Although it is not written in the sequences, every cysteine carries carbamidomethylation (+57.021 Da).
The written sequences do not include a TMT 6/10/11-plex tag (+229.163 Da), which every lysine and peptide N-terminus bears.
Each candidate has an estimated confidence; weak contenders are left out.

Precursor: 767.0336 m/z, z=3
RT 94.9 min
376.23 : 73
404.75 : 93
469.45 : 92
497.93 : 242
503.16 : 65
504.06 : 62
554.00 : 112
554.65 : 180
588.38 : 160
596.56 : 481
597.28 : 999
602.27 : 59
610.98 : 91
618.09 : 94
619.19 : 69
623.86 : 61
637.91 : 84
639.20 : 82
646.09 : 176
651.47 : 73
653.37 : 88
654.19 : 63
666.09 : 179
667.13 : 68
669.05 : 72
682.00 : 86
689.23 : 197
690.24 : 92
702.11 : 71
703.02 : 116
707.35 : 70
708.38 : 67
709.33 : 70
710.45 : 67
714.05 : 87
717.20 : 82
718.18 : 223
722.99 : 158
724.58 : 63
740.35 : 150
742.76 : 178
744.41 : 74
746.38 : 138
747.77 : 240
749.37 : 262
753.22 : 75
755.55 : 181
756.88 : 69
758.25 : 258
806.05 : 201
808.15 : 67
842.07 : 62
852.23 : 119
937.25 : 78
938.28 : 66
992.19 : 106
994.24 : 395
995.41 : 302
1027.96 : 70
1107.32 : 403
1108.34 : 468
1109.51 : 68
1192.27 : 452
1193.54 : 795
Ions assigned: 503.16 [y5+], 618.09 [y6+ +D], 689.23 [y7+ +A], 852.23 [y8+ +Y], 1192.27 [y11+ +PDQ], 596.56 [y11++], 653.37 [y12++ +L], 682.00 [y13++ +G], 746.38 [y14++ +E], 666.09 [b4+], 937.25 [b7+ +AAE], 994.24 [b8+ +G], 1107.32 [b9+ +L], 639.20 [b5-H3PO4+], 756.88 [b13-H3PO4++], 667.13 [b4+ iso1], 690.24 [y7+ iso1], 995.41 [b8+ iso1]
Interpretation: S[Phospho]LGVAAEGLPDQYADGEAAR - 99%
Modifications: phosphorylation on S1 | Molecular formula: C92[13C]4H153N25[15N]O37P | Calculated mass: 2298.0732 Da | Mass error: +2.5 ppm | Intensity explained: 32% | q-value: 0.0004 | Observed mass: 2298.079 Da | Order not shown by the fragments: S1-V4, P10-Q12, G16-R20

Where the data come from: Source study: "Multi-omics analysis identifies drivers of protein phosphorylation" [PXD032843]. In terms of species, the sample is from Mus musculus. The study asks which genetic factors drive protein phosphorylation across genetically diverse mice. Heart, kidney and liver from one male and one female mouse of each of 58 Collaborative Cross strains were profiled for proteins, phosphopeptides and transcripts. Phosphorylation QTL were mapped and mediation analysis identified kinases and other regulators. Each run is a TMT multiplex of many mice. The sample: strain: Collaborative Cross strains (mixed in multiplex); material: liver; treatment: fasted 6 hours; extract: Fe-NTA phosphopeptide enrichment; multiplexed samples: male and female mice of 58 Collaborative Cross strains plus pooled reference. The peptides result from digestion with trypsin. Peptides were fragmented with CID. Fragment m/z values are accurate only to about 0.5.